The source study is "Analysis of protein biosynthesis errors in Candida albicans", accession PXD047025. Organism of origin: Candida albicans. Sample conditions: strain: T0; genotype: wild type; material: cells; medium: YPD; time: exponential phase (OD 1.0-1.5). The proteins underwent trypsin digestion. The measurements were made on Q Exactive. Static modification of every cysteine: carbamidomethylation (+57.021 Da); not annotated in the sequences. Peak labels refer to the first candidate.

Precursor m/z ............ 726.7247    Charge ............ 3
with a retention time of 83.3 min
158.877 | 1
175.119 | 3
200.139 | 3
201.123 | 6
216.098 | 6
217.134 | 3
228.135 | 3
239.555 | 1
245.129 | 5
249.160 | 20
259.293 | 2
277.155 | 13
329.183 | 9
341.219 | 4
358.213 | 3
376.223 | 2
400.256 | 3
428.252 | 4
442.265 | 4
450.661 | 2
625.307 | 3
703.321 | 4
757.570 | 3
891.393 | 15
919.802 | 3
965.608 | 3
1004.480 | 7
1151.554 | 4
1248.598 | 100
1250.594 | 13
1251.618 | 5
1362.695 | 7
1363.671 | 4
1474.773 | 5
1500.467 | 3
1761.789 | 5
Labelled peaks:
- y1 +R, 175.119
- y5, 703.321
- y7 +TS, 891.393
- y8 +I, 1004.480
- y9 +F, 1151.554
- y10 +P, 1248.598
- y12 +II, 1474.773
- b2 +LY, 277.155
- b3 +V, 376.223
- b3-H2O, 358.213
- a2, 249.160
- int. NI-CO, 200.139
- int. VT, 201.123
- int. TN, 216.098
- int. PF-CO, 217.134
- int. NI, 228.135
- int. PF, 245.129
- int. TNI, 329.183
- int. NII, 341.219
- int. VTNI, 428.252
- int. TNII, 442.265
Top hit: LYVTNIIIPFITSHEFDR
Est. probability: 99%
Modified residues: none; Elemental formula: C103H156N24O28; Monoisotopic mass: 2177.1521 Da; Precursor mass error: +0.1 ppm; Intensity explained: 79%; Backbone bonds with an ion: 9 of 17; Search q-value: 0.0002; Source protein: Proteasome assembly chaperone 2 (CAALFM_C207220WA, A0A1D8PHU2); Position in protein: 104-121; Species: Candida albicans; Observed mass: 2177.152 Da